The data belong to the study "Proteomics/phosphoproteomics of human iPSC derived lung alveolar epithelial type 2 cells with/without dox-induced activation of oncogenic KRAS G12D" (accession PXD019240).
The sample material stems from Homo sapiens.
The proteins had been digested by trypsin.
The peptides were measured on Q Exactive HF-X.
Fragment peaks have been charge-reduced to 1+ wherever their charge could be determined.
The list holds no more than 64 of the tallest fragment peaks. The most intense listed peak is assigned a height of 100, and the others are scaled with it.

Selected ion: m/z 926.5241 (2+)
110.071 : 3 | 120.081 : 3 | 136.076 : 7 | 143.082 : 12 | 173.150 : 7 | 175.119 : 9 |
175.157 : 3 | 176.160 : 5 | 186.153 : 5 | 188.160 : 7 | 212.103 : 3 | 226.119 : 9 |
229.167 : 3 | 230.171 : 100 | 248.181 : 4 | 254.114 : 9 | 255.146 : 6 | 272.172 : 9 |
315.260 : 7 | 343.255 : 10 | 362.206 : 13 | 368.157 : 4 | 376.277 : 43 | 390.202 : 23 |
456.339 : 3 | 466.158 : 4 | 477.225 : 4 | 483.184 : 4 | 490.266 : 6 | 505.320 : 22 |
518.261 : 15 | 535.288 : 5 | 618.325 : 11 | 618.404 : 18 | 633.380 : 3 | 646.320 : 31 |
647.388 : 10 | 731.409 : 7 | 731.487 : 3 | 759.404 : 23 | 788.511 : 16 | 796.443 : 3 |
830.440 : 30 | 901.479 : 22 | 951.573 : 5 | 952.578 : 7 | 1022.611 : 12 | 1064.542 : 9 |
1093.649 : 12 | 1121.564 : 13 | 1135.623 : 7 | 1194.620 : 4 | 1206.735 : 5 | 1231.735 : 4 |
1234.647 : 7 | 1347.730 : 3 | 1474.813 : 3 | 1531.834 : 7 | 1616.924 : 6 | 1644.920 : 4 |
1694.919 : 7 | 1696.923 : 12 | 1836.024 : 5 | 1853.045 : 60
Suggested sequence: (tmt)-C(cam)QQLAAYGILEK(tmt), firm, 99%
Monoisotopic mass: 1851.0330 Da | Precursor mass error: +0.3 ppm | Matched intensity: 63% | Bonds covered: 11 of 11 | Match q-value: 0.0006 | Protein: COP9 signalosome complex subunit 4 (COPS4, Q9BT78) | Protein positions: 255-266 | Organism: Homo sapiens | Measured neutral mass: 1851.034 Da | Residues whose order the peaks leave open: none
Fragment annotation: 376.277 [y(1)] | 505.320 [y(2)] | 618.404 [y(3)] | 731.487 [y(4)] | 788.511 [y(5)] | 951.573 [y(6)] | 1022.611 [y(7)] | 1093.649 [y(8)] | 1206.735 [y(9)] | 390.202 [b(1)] | 518.261 [b(2)] | 646.320 [b(3)] | 759.404 [b(4)] | 830.440 [b(5)] | 901.479 [b(6)] | 1064.542 [b(7)] | 1121.564 [b(8)] | 1234.647 [b(9)] | 1347.730 [b(10)] | 362.206 [a(1)] | 490.266 [a(2)] | 618.325 [a(3)] | 731.409 [a(4)] | 143.082 [AA internal] | 136.076 [Y immonium] | 230.171 [intact tag]